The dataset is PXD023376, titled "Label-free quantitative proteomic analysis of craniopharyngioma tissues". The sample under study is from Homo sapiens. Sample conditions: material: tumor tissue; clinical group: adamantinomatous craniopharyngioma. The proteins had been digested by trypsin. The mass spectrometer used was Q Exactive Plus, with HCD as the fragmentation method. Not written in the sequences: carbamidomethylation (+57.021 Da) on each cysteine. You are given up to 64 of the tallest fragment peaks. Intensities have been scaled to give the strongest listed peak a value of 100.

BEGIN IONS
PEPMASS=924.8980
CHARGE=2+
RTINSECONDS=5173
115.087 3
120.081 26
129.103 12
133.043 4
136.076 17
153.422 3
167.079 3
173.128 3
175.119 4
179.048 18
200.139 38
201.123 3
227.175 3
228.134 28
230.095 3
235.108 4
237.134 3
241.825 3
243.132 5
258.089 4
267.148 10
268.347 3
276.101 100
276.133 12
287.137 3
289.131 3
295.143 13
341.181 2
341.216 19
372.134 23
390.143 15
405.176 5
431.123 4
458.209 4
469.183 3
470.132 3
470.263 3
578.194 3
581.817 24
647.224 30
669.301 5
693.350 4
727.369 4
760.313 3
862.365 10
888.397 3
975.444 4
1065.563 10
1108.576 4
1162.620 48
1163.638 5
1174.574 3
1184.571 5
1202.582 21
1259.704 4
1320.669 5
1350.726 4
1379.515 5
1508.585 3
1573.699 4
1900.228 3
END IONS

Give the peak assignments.
133.043: imm. C(cam)
173.128: a(2)
179.048: y(1)
201.123: b(2)
258.089: y(2)-H2O
276.101: y(2)
372.134: y(3)-H2O
390.143: y(3)
469.183: int PCNP
470.263: int LLEN
647.224: y(5)
669.301: b(6)-NH3
760.313: y(6)
888.397: y(7)
1174.574: a(10)
1184.571: b(10)-H2O
1202.582: b(10)
1573.699: b(13)

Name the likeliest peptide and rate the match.
SLLENEDCKLPCNPC (confidence 0.99)

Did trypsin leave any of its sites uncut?
The peptide has 1, after K9.

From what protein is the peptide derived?
Keratin, type I cuticular Ha2 (KRT32, Q14532), residues 398 to 412.

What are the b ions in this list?
b2, b10 and b13.